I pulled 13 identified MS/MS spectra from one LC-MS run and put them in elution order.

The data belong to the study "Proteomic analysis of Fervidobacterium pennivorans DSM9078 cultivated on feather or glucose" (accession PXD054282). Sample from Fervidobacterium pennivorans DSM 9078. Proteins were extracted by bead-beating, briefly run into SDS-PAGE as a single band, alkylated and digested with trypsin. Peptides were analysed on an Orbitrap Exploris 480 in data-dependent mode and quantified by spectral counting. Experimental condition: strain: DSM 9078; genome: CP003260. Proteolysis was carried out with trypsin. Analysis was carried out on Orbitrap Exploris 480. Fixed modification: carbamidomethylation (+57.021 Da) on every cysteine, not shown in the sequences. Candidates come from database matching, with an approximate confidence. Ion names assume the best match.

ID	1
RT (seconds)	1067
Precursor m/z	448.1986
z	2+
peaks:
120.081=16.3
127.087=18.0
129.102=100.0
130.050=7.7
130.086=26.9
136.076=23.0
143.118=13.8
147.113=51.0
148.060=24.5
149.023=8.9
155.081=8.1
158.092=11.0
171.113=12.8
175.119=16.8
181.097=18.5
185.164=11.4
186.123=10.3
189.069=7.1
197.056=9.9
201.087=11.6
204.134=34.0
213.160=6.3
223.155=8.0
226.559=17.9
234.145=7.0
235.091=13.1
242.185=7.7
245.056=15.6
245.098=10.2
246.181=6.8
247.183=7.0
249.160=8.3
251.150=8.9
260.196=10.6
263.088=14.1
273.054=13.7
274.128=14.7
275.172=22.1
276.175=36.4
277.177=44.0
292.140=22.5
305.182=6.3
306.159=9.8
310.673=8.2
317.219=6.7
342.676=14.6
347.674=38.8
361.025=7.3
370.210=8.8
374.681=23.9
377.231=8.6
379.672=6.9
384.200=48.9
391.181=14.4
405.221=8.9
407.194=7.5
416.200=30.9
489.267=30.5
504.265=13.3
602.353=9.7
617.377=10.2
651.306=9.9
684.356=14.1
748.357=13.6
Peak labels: 130.050 (y1-H2O) | 148.060 (y1) | 181.097 (b2-CH4SO) | 245.098 (b2) | 263.088 (y2) | 374.681 (y6^2) | 391.181 (y3) | 416.200 (precursor-CH4SO^2) | 504.265 (y4) | 651.306 (y5) | 684.356 (y6-CH4SO) | 748.357 (y6)
Potential peptides:
- M[+15.9949]PM[+15.9949]LKDE (probable, 90%)
Molecular formula: C36H62N8O14S2 | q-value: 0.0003 | From protein: Urocanate hydratase (hutU, H9UEG2) | Protein's organism: Fervidobacterium pennivorans
Likely interfering peptide: GPHLPSTGK, 2+, precursor 447.25. Ions: 147.113 (y1) | 155.081 (b2) | 204.134 (y2) | 292.140 (b3) | 305.182 (y3) | 489.267 (y5) | 602.353 (y6)

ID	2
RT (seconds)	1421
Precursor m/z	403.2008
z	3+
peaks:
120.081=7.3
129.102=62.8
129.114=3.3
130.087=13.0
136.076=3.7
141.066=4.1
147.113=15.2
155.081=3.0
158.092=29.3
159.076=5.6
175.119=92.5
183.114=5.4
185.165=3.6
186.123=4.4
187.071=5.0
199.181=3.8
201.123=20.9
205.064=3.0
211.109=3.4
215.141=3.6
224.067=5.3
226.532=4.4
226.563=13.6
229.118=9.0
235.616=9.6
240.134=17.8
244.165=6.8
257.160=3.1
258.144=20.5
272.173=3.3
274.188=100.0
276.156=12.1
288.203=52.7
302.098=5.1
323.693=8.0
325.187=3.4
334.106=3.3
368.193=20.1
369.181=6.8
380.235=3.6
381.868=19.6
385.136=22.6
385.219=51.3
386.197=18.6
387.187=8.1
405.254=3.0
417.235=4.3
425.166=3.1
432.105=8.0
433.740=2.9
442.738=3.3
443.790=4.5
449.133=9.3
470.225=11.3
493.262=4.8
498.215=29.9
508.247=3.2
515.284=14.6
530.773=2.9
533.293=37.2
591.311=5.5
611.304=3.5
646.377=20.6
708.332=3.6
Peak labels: 129.102 (y1-H2O) | 130.087 (y1-NH3) | 141.066 (b2-CH4SO) | 147.113 (y1) | 205.064 (b2) | 258.144 (y2-H2O) | 276.156 (y2) | 323.693 (y5^2) | 334.106 (b3) | 380.235 (y6^2) | 381.868 (precursor-CH4SO^3) | 385.136 (b4-CH4SO) | 449.133 (b4) | 493.262 (y8-H2O^2) | 515.284 (y4-H2O) | 533.293 (y4) | 611.304 (b6-CH4SO) | 646.377 (y5)
Potential peptides:
- M[+15.9949]GEDILEKEK (confident, 99%)
Molecular formula: C50H86N12O20S | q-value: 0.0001 | From protein: Aspartate carbamoyltransferase (Ferpe_0278, H9UA76) | Protein's organism: Fervidobacterium pennivorans

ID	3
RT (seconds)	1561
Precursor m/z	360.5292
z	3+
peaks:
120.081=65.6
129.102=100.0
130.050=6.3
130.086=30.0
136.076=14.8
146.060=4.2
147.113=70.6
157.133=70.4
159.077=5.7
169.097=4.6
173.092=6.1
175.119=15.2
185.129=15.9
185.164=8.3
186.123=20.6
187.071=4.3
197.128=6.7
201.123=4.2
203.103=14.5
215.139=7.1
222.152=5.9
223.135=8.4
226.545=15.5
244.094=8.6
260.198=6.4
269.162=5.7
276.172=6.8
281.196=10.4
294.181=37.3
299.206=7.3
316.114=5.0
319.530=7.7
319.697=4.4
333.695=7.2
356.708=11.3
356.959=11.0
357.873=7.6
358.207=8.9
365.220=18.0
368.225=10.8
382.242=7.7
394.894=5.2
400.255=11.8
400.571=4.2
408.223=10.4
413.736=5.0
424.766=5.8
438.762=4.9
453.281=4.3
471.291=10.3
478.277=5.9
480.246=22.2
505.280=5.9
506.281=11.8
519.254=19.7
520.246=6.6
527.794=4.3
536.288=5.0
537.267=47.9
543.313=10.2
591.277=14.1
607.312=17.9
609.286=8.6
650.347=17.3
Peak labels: 120.081 (immonium F) | 129.102 (y1-H2O) | 130.086 (y1-NH3) | 147.113 (y1) | 169.097 (b2-NH3) | 186.123 (b2) | 276.172 (y2-H2O) | 281.196 (b3-H2O) | 294.181 (y2) | 299.206 (b3) | 316.114 (AED internal) | 365.220 (y3) | 382.242 (b4-H2O) | 400.255 (b4) | 453.281 (b5-H2O) | 471.291 (b5) | 480.246 (y4) | 591.277 (y5-H2O) | 609.286 (y5)
Potential peptides:
- GKITAEDAFK (confident, 99%)
Molecular formula: C48H78N12O16 | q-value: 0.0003 | From protein: Alanine--tRNA ligase (alaS, H9U9P0) | Protein's organism: Fervidobacterium pennivorans

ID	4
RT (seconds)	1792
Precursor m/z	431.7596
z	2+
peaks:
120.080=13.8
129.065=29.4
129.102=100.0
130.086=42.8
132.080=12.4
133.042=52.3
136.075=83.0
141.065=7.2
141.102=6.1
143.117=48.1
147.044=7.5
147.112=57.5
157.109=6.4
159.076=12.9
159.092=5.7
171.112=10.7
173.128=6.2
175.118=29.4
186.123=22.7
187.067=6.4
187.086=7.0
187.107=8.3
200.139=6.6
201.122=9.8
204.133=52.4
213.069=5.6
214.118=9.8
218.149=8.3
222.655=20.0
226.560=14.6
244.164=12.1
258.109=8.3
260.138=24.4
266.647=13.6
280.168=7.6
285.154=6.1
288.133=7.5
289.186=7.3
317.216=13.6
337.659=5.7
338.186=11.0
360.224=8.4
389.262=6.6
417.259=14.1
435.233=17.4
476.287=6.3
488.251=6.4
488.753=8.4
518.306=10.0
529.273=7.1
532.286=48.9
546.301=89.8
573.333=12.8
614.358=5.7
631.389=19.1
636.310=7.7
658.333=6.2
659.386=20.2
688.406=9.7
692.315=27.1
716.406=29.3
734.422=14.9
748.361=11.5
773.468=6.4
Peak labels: 120.080 (immonium F) | 129.102 (y1-H2O) | 130.086 (y1-NH3) | 147.112 (y1) | 186.123 (y2-H2O) | 187.107 (y2-NH3) | 204.133 (y2) | 317.216 (y3) | 389.262 (a3) | 417.259 (b3) | 518.306 (a4) | 529.273 (b4-NH3) | 546.301 (b4) | 631.389 (a5) | 659.386 (b5) | 688.406 (a6) | 716.406 (b6)
Potential peptides:
- FLREIGK (probable, 90%)
Molecular formula: C40H67N11O10 | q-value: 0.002 | From protein: CRISPR-associated protein, Cmr4 family (Ferpe_1534, H9UDK9) | Protein's organism: Fervidobacterium pennivorans

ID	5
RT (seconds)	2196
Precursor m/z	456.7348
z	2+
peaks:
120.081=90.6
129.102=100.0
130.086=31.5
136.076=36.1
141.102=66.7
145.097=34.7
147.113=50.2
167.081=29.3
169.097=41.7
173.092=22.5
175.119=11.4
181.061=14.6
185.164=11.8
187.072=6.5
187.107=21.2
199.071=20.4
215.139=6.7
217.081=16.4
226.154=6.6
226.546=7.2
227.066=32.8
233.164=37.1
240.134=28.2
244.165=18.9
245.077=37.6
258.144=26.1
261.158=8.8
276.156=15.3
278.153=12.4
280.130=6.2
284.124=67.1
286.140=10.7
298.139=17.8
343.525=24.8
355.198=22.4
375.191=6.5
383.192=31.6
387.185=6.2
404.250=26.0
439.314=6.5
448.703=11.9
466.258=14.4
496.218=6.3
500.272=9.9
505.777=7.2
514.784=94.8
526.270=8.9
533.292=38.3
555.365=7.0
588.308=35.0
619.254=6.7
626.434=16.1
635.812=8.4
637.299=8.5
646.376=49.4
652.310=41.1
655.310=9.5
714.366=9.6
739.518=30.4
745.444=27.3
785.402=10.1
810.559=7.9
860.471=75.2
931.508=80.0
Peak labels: 120.081 (immonium F) | 175.119 (y1) | 233.164 (a2) | 261.158 (b2) | 383.192 (y7^2) | 496.218 (y4) | 588.308 (y6-CH4SO) | 652.310 (y6)
Potential peptides:
- FLGVSM[+15.9949]SR (probable, 90%)
Molecular formula: C39H65N11O12S | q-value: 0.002 | From protein: CTP synthase (pyrG, H9UB52) | Protein's organism: Fervidobacterium pennivorans

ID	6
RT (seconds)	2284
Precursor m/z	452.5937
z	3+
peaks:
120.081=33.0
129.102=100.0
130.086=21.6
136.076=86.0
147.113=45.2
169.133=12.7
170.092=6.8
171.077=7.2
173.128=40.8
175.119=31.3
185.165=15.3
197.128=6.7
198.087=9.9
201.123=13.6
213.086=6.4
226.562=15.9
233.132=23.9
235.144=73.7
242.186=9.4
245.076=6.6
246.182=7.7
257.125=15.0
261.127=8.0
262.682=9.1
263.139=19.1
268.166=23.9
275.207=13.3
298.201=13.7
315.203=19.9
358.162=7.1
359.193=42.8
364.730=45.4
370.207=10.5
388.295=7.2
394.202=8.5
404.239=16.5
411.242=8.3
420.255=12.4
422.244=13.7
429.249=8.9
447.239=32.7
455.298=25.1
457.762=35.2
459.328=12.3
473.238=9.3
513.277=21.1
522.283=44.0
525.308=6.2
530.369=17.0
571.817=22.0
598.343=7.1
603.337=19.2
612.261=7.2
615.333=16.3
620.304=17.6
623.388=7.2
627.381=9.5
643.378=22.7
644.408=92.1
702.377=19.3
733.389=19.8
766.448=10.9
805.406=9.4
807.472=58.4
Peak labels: 120.081 (immonium F) | 129.102 (y1-H2O) | 130.086 (y1-NH3) | 147.113 (y1) | 185.165 (a2) | 268.166 (b5-NH3^2) | 359.193 (y3) | 394.202 (y7-NH3^2) | 455.298 (b4) | 473.238 (y4) | 620.304 (y5) | 623.388 (b6) | 733.389 (y6)
Potential peptides:
- LVKNPAIFNPDK (confident, 99%)
Molecular formula: C63H102N16O17 | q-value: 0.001 | From protein: Glutamate--tRNA ligase (gltX, H9UAR2) | Protein's organism: Fervidobacterium pennivorans

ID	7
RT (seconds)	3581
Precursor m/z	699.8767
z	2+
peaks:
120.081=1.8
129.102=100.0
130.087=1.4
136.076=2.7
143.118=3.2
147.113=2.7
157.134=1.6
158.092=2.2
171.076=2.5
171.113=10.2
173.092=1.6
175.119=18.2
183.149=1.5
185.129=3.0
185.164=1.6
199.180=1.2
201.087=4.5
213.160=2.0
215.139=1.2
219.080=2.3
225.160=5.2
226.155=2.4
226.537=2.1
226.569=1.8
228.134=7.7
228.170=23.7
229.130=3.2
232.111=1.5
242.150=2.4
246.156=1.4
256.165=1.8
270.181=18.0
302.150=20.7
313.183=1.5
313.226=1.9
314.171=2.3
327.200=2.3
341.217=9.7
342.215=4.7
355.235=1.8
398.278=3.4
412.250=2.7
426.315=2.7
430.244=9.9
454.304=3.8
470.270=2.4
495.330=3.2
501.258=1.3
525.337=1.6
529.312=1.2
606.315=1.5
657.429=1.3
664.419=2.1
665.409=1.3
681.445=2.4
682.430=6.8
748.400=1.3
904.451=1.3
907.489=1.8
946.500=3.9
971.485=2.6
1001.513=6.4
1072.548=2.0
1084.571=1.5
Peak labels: 129.102 (y1-H2O) | 130.087 (y1-NH3) | 147.113 (y1) | 228.134 (b2) | 327.200 (b3) | 501.258 (y9^2) | 904.451 (y8) | 1001.513 (y9) | 1072.548 (y10)
Potential peptides:
- LNVAPGETIELDK (probable, 90%)
Molecular formula: C61H103N15O22 | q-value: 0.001 | From protein: Large ribosomal subunit protein bL21 (rplU, H9U9R0) | Protein's organism: Fervidobacterium pennivorans

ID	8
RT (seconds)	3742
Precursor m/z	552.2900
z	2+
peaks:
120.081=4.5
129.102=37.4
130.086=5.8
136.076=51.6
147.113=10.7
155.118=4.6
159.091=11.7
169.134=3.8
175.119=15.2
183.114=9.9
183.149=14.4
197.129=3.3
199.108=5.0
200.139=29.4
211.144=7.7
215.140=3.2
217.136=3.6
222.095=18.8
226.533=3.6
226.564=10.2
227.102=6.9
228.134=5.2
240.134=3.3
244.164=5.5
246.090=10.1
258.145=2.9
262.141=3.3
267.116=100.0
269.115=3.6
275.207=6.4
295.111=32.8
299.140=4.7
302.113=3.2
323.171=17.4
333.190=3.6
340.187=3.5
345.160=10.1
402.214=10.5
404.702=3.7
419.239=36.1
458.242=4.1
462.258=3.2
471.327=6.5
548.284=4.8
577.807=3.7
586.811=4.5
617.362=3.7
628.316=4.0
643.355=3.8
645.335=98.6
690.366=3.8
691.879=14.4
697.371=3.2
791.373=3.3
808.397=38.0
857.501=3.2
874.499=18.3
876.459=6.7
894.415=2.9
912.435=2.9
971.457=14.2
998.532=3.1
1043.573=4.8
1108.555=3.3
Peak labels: 129.102 (y1-H2O) | 130.086 (y1-NH3) | 147.113 (y1) | 159.091 (immonium W) | 200.139 (a2) | 228.134 (b2) | 262.141 (y2) | 462.258 (y4) | 690.366 (y6) | 876.459 (y7)
Potential peptides:
- QVWDLTVDK (probable, 90%)
Molecular formula: C50H78N12O16 | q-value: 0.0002 | From protein: NADH:ubiquinone oxidoreductase, NADH-binding (51 kD) subunit (Ferpe_1116, H9UCH4) | Protein's organism: Fervidobacterium pennivorans
Likely interfering peptide: MYYPEPFR, 2+, precursor 551.75. Ions: 175.119 (y1) | 295.111 (b2) | 419.239 (y3) | 548.284 (y4) | 645.335 (y5) | 808.397 (y6) | 971.457 (y7)

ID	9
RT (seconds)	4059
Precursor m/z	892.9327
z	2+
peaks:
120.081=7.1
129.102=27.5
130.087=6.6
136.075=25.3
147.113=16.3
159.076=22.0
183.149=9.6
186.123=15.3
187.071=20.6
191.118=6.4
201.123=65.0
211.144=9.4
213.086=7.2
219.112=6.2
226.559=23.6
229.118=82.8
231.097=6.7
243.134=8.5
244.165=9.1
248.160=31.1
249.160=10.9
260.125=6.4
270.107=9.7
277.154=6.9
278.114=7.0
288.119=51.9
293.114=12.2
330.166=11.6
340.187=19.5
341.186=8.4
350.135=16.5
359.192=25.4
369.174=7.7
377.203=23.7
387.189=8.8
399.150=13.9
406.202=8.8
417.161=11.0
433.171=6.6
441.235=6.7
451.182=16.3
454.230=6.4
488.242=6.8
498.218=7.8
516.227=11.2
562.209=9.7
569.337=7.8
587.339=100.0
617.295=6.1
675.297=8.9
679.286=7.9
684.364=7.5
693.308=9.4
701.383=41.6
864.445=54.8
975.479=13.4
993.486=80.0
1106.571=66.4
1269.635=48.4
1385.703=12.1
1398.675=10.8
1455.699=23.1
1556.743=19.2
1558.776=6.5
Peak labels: 129.102 (y1-H2O) | 130.087 (y1-NH3) | 136.075 (immonium Y) | 147.113 (y1) | 159.076 (TG internal) | 183.149 (PI-CO internal) | 187.071 (GE internal) | 201.123 (a2) | 211.144 (PI internal) | 213.086 (ET-H2O internal) | 229.118 (b2) | 231.097 (ET internal) | 243.134 (LE internal) | 248.160 (y2) | 249.160 (YL-CO internal) | 270.107 (ETG-H2O internal) | 277.154 (YL internal) | 278.114 (YN internal) | 288.119 (ETG internal) | 293.114 (EY internal) | 330.166 (b3) | 340.187 (PIE internal) | 350.135 (GEY internal) | 359.192 (y3-H2O) | 369.174 (b4-H2O) | 377.203 (y3) | 387.189 (b4) | 417.161 (ETGE internal) | 441.235 (PIET internal) | 451.182 (TGEY internal) | 454.230 (NPIE internal) | 488.242 (y8-H2O^2) | 498.218 (b5-H2O) | 516.227 (b5) | 587.339 (y5) | 679.286 (b6) | 701.383 (y6) | 864.445 (y7) | 975.479 (y8-H2O) | 993.486 (y8) | 1106.571 (y9) | 1269.635 (y10) | 1398.675 (y11) | 1455.699 (y12) | 1556.743 (y13)
Potential peptides:
- VETGEYLEYNPIETK (confident, 99%)
Molecular formula: C80H121N17O29 | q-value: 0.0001 | From protein: Domain HDIG-containing protein (Ferpe_0896, H9UBW5) | Protein's organism: Fervidobacterium pennivorans

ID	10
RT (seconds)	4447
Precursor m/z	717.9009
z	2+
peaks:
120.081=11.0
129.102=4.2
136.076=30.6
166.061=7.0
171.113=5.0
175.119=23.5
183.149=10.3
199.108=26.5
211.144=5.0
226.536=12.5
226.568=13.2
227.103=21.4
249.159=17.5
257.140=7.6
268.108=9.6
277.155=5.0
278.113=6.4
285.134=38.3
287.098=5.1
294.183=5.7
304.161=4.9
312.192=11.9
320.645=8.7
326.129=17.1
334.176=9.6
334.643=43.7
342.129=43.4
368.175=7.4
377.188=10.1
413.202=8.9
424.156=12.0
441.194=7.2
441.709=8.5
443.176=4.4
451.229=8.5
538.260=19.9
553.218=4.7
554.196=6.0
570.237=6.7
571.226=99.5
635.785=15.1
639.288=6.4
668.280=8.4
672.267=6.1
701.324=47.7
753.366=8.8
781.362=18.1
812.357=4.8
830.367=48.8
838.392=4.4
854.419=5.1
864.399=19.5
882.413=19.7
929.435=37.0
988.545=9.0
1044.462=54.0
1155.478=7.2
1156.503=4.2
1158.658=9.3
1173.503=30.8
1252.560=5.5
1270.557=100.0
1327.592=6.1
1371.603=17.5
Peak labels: 129.102 (y1-H2O) | 136.076 (immonium Y) | 249.159 (a2) | 277.155 (b2) | 334.176 (b3) | 988.545 (y9) | 1158.658 (y11)
Potential peptides:
- YLGLSLNLQNTAK (probable, 90%)
Molecular formula: C64H107N17O20 | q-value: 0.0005 | From protein: Permease (DUF2074) (Ferpe_0802, H9UBM5) | Protein's organism: Fervidobacterium pennivorans

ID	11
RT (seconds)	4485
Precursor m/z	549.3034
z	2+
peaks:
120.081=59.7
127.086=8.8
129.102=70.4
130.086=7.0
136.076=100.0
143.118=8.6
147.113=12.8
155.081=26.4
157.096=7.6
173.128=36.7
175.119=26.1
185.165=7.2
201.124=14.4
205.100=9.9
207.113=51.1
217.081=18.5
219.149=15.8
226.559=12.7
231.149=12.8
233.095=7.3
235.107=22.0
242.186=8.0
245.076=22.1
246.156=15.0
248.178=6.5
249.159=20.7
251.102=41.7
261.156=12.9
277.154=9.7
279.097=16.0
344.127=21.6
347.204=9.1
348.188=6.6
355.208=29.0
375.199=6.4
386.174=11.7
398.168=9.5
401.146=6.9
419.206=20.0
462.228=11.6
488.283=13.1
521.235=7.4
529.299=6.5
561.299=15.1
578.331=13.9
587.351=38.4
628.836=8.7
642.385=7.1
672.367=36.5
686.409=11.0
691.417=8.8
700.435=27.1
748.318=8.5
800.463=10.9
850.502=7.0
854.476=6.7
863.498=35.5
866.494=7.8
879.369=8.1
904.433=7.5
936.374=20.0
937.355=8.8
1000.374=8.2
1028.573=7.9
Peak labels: 120.081 (immonium F) | 136.076 (immonium Y) | 175.119 (y1) | 207.113 (a2) | 235.107 (b2) | 246.156 (y2) | 375.199 (y3) | 398.168 (b3) | 488.283 (y4) | 587.351 (y5) | 700.435 (y6) | 863.498 (y7)
Potential peptides:
- SFYIVLEAR (confident, 99%)
Molecular formula: C52H80N12O14 | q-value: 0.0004 | From protein: ACT domain-containing protein (Ferpe_0532, H9UAX7) | Protein's organism: Fervidobacterium pennivorans

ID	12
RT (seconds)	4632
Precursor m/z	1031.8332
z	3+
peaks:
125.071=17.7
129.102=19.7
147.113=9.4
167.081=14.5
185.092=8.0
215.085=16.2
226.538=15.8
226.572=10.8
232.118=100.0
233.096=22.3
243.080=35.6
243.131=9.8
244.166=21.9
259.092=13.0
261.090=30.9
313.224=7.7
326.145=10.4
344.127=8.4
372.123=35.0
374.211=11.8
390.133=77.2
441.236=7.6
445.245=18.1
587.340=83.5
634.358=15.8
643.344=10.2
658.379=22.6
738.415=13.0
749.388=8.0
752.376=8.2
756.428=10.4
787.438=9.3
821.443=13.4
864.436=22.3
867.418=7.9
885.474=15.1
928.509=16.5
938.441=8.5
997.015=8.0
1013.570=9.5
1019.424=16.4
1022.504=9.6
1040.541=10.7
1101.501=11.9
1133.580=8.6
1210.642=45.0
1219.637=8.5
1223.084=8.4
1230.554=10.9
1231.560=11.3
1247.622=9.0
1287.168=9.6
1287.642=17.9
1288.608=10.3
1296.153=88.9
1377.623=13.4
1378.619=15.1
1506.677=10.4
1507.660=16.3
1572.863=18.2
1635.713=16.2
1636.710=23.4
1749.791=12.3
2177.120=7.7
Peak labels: 129.102 (y1-H2O) | 147.113 (y1) | 233.096 (a2) | 243.080 (b2-H2O) | 261.090 (b2) | 326.145 (PGGN internal) | 372.123 (b3-H2O) | 390.133 (b3) | 634.358 (y5) | 738.415 (y12^2) | 749.388 (y6) | 997.015 (y17^2) | 1040.541 (y18^2) | 1133.580 (y19^2) | 1230.554 (b22^2) | 1247.622 (y22^2) | 1287.642 (y23-NH3^2) | 1296.153 (y23^2) | 1572.863 (y13)
Potential peptides:
- EMEIPGGNWSGAYEPEKVEKIDTWTVK (probable, 90%)
Molecular formula: C139H209N33O45S | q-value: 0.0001 | From protein: ABC-type dipeptide transport system, periplasmic component (Ferpe_1462, H9UDD8) | Protein's organism: Fervidobacterium pennivorans

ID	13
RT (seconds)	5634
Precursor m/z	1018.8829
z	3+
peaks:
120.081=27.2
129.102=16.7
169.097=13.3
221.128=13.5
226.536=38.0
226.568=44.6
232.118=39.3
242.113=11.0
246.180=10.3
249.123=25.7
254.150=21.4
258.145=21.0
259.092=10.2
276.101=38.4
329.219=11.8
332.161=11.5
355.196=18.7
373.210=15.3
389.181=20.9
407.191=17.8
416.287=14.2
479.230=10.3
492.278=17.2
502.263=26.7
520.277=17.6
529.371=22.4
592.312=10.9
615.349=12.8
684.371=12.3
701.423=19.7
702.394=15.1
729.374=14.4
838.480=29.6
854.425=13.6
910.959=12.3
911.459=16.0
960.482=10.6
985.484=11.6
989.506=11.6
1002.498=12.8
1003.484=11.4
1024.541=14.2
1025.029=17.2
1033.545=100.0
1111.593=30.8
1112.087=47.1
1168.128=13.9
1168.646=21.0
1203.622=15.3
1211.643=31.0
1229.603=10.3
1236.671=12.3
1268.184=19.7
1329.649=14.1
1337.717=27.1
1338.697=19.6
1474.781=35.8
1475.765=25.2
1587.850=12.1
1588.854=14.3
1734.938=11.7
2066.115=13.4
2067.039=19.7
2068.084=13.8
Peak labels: 120.081 (immonium F) | 129.102 (y1-H2O) | 169.097 (PA internal) | 221.128 (a2) | 246.180 (y2) | 249.123 (b2) | 254.150 (GVP internal) | 258.145 (SLG internal) | 332.161 (PAY internal) | 373.210 (TGTL internal) | 389.181 (b4-H2O) | 407.191 (b4) | 416.287 (y4) | 479.230 (PAYF internal) | 502.263 (b5-H2O) | 520.277 (b5) | 529.371 (y5) | 592.312 (PAYFL internal) | 615.349 (b6-H2O) | 701.423 (y7) | 702.394 (b7-H2O) | 729.374 (y14-NH3^2) | 838.480 (y8) | 1024.541 (y19-H2O^2) | 1025.029 (y19-NH3^2) | 1033.545 (y19^2) | 1111.593 (y21^2) | 1112.087 (y21^2+i) | 1168.128 (y22^2) | 1211.643 (y23^2) | 1236.671 (y12) | 1268.184 (y24^2) | 1337.717 (y13) | 1474.781 (y14) | 1587.850 (y15) | 1588.854 (y15+i) | 1734.938 (y16) | 2066.115 (y19)
Potential peptides:
- FTGTLISLGVPAYFLHTNNAVHGDLGIVK (confident, 99%)
Molecular formula: C142H220N36O39 | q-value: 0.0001 | From protein: Sugar phosphate isomerase involved in capsule formation (Ferpe_1863, H9UEH0) | Protein's organism: Fervidobacterium pennivorans